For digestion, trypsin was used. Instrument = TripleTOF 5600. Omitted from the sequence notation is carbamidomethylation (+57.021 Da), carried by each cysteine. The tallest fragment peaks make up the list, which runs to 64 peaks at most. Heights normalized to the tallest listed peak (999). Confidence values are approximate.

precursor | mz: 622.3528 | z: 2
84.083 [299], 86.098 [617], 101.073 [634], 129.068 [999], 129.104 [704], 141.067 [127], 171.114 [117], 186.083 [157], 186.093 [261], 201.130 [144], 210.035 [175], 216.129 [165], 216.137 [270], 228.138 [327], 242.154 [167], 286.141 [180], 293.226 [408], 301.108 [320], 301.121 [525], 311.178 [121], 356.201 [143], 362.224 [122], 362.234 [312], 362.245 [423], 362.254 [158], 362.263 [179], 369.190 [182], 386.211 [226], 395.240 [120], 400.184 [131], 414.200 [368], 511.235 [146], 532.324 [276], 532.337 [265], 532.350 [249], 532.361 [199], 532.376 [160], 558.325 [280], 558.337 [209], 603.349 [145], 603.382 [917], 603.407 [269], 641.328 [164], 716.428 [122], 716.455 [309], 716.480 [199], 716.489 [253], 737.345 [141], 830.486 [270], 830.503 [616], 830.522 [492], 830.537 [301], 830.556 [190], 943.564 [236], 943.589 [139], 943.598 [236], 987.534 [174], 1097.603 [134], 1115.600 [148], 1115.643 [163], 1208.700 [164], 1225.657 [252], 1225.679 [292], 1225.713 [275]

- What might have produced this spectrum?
  * GAGDLNIAGISKK - firm, 99%

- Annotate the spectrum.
  362.25  y3+
532.35  y5+
603.38  y6+
716.46  y7+
830.50  y8+
943.59  y9+
1115.64  y11+
558.33  y11++
129.07  b2+
414.20  b5+
641.33  b7+
1097.60  b12+
129.10  y1-H2O+
286.14  internal GDL
400.18  internal GDLN
86.10  immonium L/I

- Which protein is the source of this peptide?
  Dihydrolipoamide acetyltransferase component of pyruvate dehydrogenase complex (SGL43_01284, A0ABM9GSL2), residues 469 to 481.